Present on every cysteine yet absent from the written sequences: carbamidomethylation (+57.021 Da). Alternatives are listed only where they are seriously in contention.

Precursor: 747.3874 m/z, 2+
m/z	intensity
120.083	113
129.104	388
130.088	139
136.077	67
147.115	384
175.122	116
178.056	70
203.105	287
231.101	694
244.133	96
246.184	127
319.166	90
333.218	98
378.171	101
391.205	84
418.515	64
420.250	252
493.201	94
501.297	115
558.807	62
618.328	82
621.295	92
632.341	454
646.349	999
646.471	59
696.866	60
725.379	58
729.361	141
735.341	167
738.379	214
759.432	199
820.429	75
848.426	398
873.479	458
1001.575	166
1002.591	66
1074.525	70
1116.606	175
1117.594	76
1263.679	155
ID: TEFDKNIPESSVK
Chance of being right: 99%
Modified residues: none | Precursor mass error: +12.9 ppm | Protein match: Toxic anion resistance protein (RAK27_16020, A0AAW9JZT9) | Protein's organism: Carnobacterium maltaromaticum | Precursor neutral mass: 1492.760 Da | Residues the ladder does not order: P8-E9
Identified fragments: 147.115: y1, 246.184: y2, 333.218: y3, 420.250: y4, 646.349: y6, 759.432: y7, 873.479: y8, 1001.575: y9, 1116.606: y10, 558.807: y10++, 1263.679: y11, 632.341: y11++, 696.866: y12++, 231.101: b2, 378.171: b3, 493.201: b4, 621.295: b5, 735.341: b6, 848.426: b7, 1074.525: b9, 129.104: y1-H2O, 130.088: y1-NH3, 203.105: a2, 820.429: a7, 738.379: prec-H2O++, 244.133: internal-DK, 391.205: internal-FDK, 120.083: imm(F)

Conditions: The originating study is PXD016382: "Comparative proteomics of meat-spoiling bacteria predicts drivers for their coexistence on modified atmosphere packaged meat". Digest: trypsin. Acquisition: HCD on Q Exactive HF-X.